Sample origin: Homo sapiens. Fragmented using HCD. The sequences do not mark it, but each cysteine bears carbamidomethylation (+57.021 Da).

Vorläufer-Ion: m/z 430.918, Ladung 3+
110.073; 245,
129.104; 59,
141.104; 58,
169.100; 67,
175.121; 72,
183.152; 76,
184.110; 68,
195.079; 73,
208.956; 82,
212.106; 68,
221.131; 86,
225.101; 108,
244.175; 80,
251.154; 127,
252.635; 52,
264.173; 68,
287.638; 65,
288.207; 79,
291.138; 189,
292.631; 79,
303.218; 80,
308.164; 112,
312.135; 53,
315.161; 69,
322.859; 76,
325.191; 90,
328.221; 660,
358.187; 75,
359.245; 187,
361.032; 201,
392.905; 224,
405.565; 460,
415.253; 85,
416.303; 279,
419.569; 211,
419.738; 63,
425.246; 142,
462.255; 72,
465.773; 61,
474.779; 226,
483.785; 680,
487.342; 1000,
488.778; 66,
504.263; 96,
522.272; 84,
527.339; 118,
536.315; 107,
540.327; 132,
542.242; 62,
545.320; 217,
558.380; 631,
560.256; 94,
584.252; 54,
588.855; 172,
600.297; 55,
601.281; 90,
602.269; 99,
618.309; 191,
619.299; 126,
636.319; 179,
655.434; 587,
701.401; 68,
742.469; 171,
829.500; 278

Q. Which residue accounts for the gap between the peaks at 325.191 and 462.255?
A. The peaks are 137.064 apart, matching histidine (H) with residue mass 137.059.

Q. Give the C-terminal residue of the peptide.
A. K (lysine).

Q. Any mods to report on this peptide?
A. The answer is no.

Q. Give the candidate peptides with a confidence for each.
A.
  NPLHSSPAALRK, probability 0.99

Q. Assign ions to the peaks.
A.
303.218 y2
416.303 y3
487.342 y4
244.175 y4 2+
558.380 y5
655.434 y6
328.221 y6 2+
742.469 y7
829.500 y8
415.253 y8 2+
483.785 y9 2+
322.859 y9 3+
540.327 y10 2+
588.855 y11 2+
392.905 y11 3+
212.106 b2
325.191 b3
462.255 b4
636.319 b6
129.104 y1-H2O
474.779 y9-H2O 2+
195.079 b2-NH3
308.164 b3-NH3
618.309 b6-H2O
619.299 b6-NH3
358.187 b7-H2O 2+
184.110 a2
425.246 prec-NH3 3+
141.104 internal PA-CO
169.100 internal PA
225.101 internal HS
251.154 internal LH
312.135 internal HSS
522.272 internal PLHSS
110.073 imm H